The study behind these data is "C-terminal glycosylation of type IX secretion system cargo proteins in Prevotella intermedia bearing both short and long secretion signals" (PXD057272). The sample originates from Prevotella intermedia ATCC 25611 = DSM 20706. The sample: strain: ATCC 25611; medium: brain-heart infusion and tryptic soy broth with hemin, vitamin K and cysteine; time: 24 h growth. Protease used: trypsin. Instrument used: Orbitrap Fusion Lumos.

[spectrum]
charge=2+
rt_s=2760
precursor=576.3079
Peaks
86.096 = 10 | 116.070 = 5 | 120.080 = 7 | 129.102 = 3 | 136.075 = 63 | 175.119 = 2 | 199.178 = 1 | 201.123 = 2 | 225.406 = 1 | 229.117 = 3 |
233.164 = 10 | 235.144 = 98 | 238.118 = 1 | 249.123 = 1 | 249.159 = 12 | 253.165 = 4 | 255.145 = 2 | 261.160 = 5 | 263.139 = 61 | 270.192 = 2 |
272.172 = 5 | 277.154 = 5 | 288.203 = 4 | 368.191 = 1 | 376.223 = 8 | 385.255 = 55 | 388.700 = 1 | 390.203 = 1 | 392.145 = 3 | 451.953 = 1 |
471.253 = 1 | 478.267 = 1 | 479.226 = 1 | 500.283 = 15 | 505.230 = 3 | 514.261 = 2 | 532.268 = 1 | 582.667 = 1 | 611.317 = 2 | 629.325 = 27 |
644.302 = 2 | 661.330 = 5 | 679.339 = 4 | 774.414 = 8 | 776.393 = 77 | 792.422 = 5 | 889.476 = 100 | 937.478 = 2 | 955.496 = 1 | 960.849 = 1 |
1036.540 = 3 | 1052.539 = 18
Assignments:
86.096	imm. L/I
116.070	y1
120.080	imm. F
136.075	imm. Y
201.123	int DL-CO
229.117	int DL
233.164	int LF-CO
235.144	a2
249.159	int YL-CO
255.145	y2-NH3
261.160	int LF
263.139	b2
270.192	int LR
272.172	y2
277.154	int YL
376.223	b3
385.255	y3
388.700	y6++
390.203	int LFE
392.145	int FED
500.283	y4
505.230	int LFED
514.261	int EDLR
611.317	y5-H2O
629.325	y5
776.393	y6
889.476	y7
1036.540	b8
1052.539	y8
Leading candidate: VYLFEDLRP, secure
PTMs: none | Chemical formula: C55H82N12O15 | Calculated monoisotopic mass: 1150.6023 Da | Explained intensity: 92% | Bond coverage: 8 of 8 | Stretches of unproven order: none